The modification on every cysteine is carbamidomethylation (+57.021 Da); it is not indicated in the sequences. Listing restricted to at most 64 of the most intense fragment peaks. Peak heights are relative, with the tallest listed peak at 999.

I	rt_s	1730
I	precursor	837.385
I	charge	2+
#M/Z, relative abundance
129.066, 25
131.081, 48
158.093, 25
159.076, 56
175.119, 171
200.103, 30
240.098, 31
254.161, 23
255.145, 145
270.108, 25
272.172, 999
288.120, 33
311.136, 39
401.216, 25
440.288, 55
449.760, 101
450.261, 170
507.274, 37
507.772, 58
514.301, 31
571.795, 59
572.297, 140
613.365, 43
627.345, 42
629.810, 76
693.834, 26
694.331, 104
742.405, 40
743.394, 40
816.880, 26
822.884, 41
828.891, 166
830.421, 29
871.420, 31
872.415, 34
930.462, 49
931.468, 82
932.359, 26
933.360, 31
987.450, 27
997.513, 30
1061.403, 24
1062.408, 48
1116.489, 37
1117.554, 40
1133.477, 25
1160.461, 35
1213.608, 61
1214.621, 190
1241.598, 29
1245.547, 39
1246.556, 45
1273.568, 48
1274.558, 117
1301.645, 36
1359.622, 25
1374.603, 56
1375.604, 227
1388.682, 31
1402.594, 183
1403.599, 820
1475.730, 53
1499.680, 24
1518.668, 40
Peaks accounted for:
- 175.12: y1
- 272.17: y2
- 401.22: y3
- 514.30: y4
- 613.37: y5
- 742.41: y6
- 449.76: y7²⁺
- 507.27: y8²⁺
- 571.80: y9²⁺
- 693.83: y11²⁺
- 159.08: b2
- 288.12: b3
- 932.36: b8
- 1061.40: b9
- 1160.46: b10
- 1273.57: b11
- 1402.59: b12
- 158.09: y1-NH3
- 254.16: y2-H2O
- 255.15: y2-NH3
- 270.11: b3-H2O
- 131.08: a2
- 1374.60: a12
- 933.36: b8 M+1
Peptide candidates:
1. SAEEDEDREVLEPR 99%
Modified residues: none; Elemental formula: C67H108N20O30; Monoisotopic mass: 1672.7540 Da; From protein: Regulator of chromosome condensation RCC1 (TGME49_213900, A0A125YSM6); Residues: 364-377; Taxon: Toxoplasma gondii; Measured neutral mass: 1672.755 Da

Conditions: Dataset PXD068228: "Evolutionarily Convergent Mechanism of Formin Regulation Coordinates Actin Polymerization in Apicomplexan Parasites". In terms of species, the sample is from Toxoplasma gondii ME49. The sample: strain: ME49; extract: in-gel tryptic digest. Proteins were cut into peptides with trypsin. Instrument | Orbitrap Eclipse.